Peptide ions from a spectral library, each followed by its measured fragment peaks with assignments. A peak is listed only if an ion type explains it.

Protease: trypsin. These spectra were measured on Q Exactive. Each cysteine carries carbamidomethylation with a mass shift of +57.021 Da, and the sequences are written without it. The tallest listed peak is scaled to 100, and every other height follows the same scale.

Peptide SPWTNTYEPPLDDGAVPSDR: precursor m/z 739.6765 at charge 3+
159.092	14	immonium W
175.119	59	y1
185.093	10	b2
228.135	8	internal GAV
244.093	7	internal DGA
284.140	9	internal PW
288.083	4	internal DDG
308.197	11	internal PPL
317.146	4	internal TNT
326.171	15	internal PLD
371.172	4	b3
385.188	4	internal PWT
423.224	29	internal PPLD
441.198	9	internal PLDD
457.205	12	y4-NH3
474.231	100	y4
538.251	19	internal PPLDD
573.301	26	y5
586.263	3	b5
595.273	13	internal PPLDDG
619.804	10	y12²⁺
644.336	4	y6
669.300	8	b6-H2O
687.311	11	b6
701.359	37	y7
816.385	21	y8
931.412	26	y9
961.407	11	b8-H2O
962.396	9	b8-NH3
979.417	26	b8
1141.551	16	y11
Reliability: almost certain, 99%

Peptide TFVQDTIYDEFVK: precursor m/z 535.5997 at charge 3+
120.081	63	immonium F
129.103	24	y1-H2O
130.087	15	y1-NH3
136.076	100	immonium Y
147.113	29	y1
215.140	4	internal TI
217.082	6	internal DT
219.149	12	internal FV-CO
221.129	69	a2
228.134	21	internal VQ
231.113	4	b2-H2O
244.093	19	internal QD
245.077	29	internal DE
246.181	25	y2
247.144	5	internal FV
249.123	47	b2
251.103	14	internal YD-CO
277.119	7	internal EF
279.098	27	internal YD
327.130	19	internal QDT-H2O
343.161	12	internal VQD
345.140	5	internal QDT
348.192	19	b3
392.145	22	internal DEF
393.250	14	y3
408.141	30	internal YDE
476.250	5	b4
522.293	19	y4
555.209	20	internal YDEF
591.278	4	b5
637.319	35	y5
692.326	4	b6
800.383	62	y6
Reliability: almost certain, 99%

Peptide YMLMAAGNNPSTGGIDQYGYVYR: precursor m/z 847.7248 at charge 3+
175.119	55	y1
185.092	7	internal PS
201.124	13	internal ID-CO
203.084	7	internal MA
217.137	8	internal ML-CO
221.093	7	internal YG
229.118	7	internal ID
244.093	14	internal DQ
245.132	14	internal ML
267.116	90	a2
295.111	100	b2
316.169	10	internal LMA
338.182	49	y2
376.173	10	internal MLM
383.170	6	internal GNNP
408.195	59	b3
437.250	25	y3
600.313	26	y4
657.336	99	y5
681.304	8	b6
820.399	90	y6
931.430	10	y7-NH3
948.459	61	y7
1233.586	10	y10
1290.611	45	y11
1391.655	32	y12
1575.744	7	y14
1576.741	11	y14 13C
Reliability: almost certain, 99%

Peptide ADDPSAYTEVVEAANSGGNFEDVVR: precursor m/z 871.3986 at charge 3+
185.092	36	internal PS
186.087	28	internal AN
187.071	34	b2
201.123	15	internal EV-CO
202.082	35	internal NS
213.087	14	internal DP
229.118	41	internal EV
231.097	9	internal TE
238.119	16	internal PSA-H2O
256.129	9	internal PSA
274.187	14	y2
300.155	12	internal VEA
302.099	29	b3
330.166	12	internal TEV
373.256	52	y3
419.192	9	internal PSAY
488.282	33	y4
539.210	30	b6-H2O
557.221	11	b6
617.325	42	y5
649.285	12	internal PSAYTE
720.284	39	b7
764.393	48	y6
878.436	18	y7
935.456	52	y8
950.373	19	b9
992.480	100	y9
1049.440	12	b10
1079.512	61	y10
1148.512	9	b11
1176.527	35	y11-NH3
1193.551	58	y11
1264.591	29	y12
1335.623	10	y13
1447.641	9	y14-NH3
1563.735	10	y15
Reliability: almost certain, 99%

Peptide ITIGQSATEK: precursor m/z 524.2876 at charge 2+
74.061	6	immonium T
84.045	11	immonium E-H2O
84.081	17	immonium K-NH3
86.097	100	immonium L/I
101.071	16	immonium Q
102.055	13	immonium E
129.102	27	y1-H2O
130.086	12	y1-NH3
147.113	11	y1
187.144	27	a2
197.128	15	b2-H2O
215.139	27	b2
359.193	6	y3-H2O
377.203	8	y3
535.271	3	y5
720.352	17	y7
833.435	13	y8
934.484	3	y9
Reliability: highly likely, 85%
Lower-ranked matches: ITIGQSAETK - less likely, 10%

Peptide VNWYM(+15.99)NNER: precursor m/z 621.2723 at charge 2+
136.076	22	immonium Y
158.093	5	y1-NH3
159.092	100	immonium W
175.119	33	y1
186.124	11	a2
197.092	22	b2-NH3
214.119	56	b2
304.162	4	y2
383.172	9	b3-NH3
400.197	10	b3
418.204	5	y3
532.248	23	y4
615.286	32	y5-CH4SO
679.284	36	y5
778.349	52	y6-CH4SO
842.347	37	y6
964.429	35	y7-CH4SO
1028.425	10	y7
Reliability: almost certain, 99%